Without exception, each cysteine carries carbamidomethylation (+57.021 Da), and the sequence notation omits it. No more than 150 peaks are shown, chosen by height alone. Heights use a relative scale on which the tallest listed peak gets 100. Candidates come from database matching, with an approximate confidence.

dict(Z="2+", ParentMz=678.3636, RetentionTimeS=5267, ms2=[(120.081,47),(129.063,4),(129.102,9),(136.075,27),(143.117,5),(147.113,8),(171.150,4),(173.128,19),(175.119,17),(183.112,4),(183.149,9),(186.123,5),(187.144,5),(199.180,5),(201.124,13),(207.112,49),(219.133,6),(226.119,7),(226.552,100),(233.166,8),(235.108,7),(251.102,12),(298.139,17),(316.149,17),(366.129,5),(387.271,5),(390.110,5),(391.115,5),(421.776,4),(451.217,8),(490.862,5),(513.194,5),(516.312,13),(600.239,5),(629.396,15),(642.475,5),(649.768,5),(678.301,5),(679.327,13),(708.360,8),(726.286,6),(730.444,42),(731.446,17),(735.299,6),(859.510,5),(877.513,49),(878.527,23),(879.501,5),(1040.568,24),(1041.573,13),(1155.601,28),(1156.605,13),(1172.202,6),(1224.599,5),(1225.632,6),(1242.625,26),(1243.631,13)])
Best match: LSDYFTLEIVR
Certainty: 0.99
Modified residues: none | Error: -0.5 ppm | Protein match: Phosphate acyltransferase (plsX, A0ABX5QQR8) | Taxon: Fervidobacterium changbaicum
Fragment assignments:
- y1, 175.12
- y3, 387.27
- y4, 516.31
- y5, 629.40
- y6, 730.44
- y7, 877.51
- y8, 1040.57
- y9, 1155.60
- y10, 1242.63
- b2, 201.12
- b3, 316.15
- y7-H2O, 859.51
- b2-H2O, 183.11
- b3-H2O, 298.14
- a2, 173.13
- int SDY, 366.13
- int SDYF, 513.19
- imm. F, 120.08
- imm. Y, 136.08
- y6 isotope, 731.45
- y8 isotope, 1041.57
- y9 isotope, 1156.61
- y10 isotope, 1243.63

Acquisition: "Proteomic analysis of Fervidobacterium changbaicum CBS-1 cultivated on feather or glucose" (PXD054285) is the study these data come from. Source species: Fervidobacterium changbaicum. The sample: strain: CBS-1; genome: CP026721. The protein sample was treated with trypsin for digestion. The experiment used Orbitrap Exploris 480 as its mass spectrometer.